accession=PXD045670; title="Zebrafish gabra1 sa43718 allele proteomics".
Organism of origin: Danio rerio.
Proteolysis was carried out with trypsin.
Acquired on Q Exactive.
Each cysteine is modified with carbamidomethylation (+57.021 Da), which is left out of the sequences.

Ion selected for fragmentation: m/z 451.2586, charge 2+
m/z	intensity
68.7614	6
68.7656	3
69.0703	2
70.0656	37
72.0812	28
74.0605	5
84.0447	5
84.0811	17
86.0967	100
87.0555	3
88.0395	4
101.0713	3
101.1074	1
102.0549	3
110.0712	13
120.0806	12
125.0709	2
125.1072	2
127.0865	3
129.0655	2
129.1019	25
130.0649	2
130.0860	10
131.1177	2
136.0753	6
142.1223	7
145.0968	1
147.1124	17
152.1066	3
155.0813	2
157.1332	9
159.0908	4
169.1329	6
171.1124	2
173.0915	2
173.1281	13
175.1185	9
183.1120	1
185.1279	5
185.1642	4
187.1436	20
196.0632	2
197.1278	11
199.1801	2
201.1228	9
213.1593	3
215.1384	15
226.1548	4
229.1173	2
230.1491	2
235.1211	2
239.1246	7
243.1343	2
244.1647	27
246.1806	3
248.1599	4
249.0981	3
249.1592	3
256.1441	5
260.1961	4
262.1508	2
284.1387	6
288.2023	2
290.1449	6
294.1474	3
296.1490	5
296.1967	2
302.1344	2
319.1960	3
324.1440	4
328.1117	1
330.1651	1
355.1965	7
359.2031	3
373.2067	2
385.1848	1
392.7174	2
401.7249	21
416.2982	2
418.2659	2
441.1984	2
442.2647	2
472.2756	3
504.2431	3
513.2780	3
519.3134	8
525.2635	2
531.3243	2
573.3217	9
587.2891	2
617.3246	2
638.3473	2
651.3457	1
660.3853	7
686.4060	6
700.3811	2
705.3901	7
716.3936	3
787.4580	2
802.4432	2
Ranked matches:
* VPWTVATK (0.90)
Molecular formula: C43H68N10O11; Monoisotopic mass: 900.5069 Da; Matched intensity: 34%; Backbone bonds with an ion: 7 of 7; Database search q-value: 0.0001; Protein match: SRA stem-loop-interacting RNA-binding protein (slirp, X1WCD3); Protein positions: 20-27; Order taken from the database: none
Labelled peaks: imm(P) 70.07, imm(V) 72.08, imm(T) 74.06, imm(K-NH3) 84.08, imm(K) 101.11, y1-H2O 129.10, y1-NH3 130.09, y1 147.11, imm(W) 159.09, a2 169.13, b2 197.13, y4-NH3++ 201.12, y2-H2O 230.15, y2 248.16, y3 319.20, internal PWT 385.18, y7-H2O++ 392.72, y7++ 401.72, y4 418.27, y5 519.31, y6 705.39, y7 802.44
Likely interfering peptide: LTITVEPK/2 at m/z 450.77, with b2 215.14, y2 244.16, y3 373.21, y4 472.28, y5 573.32, y6 686.41, y7 787.46